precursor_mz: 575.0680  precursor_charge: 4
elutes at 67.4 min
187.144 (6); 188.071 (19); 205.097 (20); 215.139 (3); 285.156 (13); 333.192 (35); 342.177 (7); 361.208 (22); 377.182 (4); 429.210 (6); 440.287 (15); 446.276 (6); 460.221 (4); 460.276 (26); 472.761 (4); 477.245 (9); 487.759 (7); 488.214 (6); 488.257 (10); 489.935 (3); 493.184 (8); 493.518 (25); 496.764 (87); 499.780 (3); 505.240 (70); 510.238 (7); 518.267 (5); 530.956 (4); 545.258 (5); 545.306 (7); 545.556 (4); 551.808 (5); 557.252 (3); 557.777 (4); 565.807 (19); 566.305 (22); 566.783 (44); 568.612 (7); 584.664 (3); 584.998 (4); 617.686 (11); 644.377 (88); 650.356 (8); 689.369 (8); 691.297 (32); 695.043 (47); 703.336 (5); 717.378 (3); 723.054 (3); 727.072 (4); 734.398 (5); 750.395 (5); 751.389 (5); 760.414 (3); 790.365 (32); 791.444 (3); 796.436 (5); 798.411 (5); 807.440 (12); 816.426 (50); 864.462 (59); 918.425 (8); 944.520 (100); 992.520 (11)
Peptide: TIVKNLEEANQRAIEAEQKL
Confidence: 40%
Lower-ranked matches: something else (60%)
Observed mass: 2296.243 Da
Marked peaks:
187.144 (6) (a2); 188.071 (19) (n/a); 205.097 (20) (n/a); 215.139 (3) (b2); 285.156 (13) (n/a); 333.192 (35) (n/a); 342.177 (7) (n/a); 361.208 (22) (n/a); 377.182 (4) (n/a); 429.210 (6) (n/a); 440.287 (15) (n/a); 446.276 (6) (n/a); 460.221 (4) (n/a); 460.276 (26) (n/a); 472.761 (4) (n/a); 477.245 (9) (n/a); 487.759 (7) (n/a); 488.214 (6) (n/a); 488.257 (10) (n/a); 489.935 (3) (b13^3+); 493.184 (8) (n/a); 493.518 (25) (n/a); 496.764 (87) (y17^4+); 499.780 (3) (b9^2+); 505.240 (70) (n/a); 510.238 (7) (n/a); 518.267 (5) (n/a); 530.956 (4) (n/a); 545.258 (5) (n/a); 545.306 (7) (n/a); 545.556 (4) (n/a); 551.808 (5) (n/a); 557.252 (3) (n/a); 557.777 (4) (n/a); 565.807 (19) (n/a); 566.305 (22) (n/a); 566.783 (44) (n/a); 568.612 (7) (n/a); 584.664 (3) (n/a); 584.998 (4) (n/a); 617.686 (11) (n/a); 644.377 (88) (n/a); 650.356 (8) (y11^2+); 689.369 (8) (n/a); 691.297 (32) (n/a); 695.043 (47) (y18^3+); 703.336 (5) (n/a); 717.378 (3) (y6); 723.054 (3) (n/a); 727.072 (4) (n/a); 734.398 (5) (b13^2+); 750.395 (5) (y13^2+); 751.389 (5) (n/a); 760.414 (3) (n/a); 790.365 (32) (n/a); 791.444 (3) (n/a); 796.436 (5) (n/a); 798.411 (5) (n/a); 807.440 (12) (n/a); 816.426 (50) (n/a); 864.462 (59) (n/a); 918.425 (8) (n/a); 944.520 (100) (n/a); 992.520 (11) (y17^2+)

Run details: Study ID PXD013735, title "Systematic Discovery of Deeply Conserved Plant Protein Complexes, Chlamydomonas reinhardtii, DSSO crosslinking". The sample material stems from Chlamydomonas reinhardtii. Recorded for this sample: run type: fraction series; strain: UTEX 90; material: whole-cell native extract; treatment: DSSO crosslinking (0.5 mM, 1 hour); extract: size exclusion chromatography fraction of native extract; fraction: SEC fraction 13. The peptides result from digestion with chymotrypsin. Measured on Orbitrap Fusion Lumos (CID).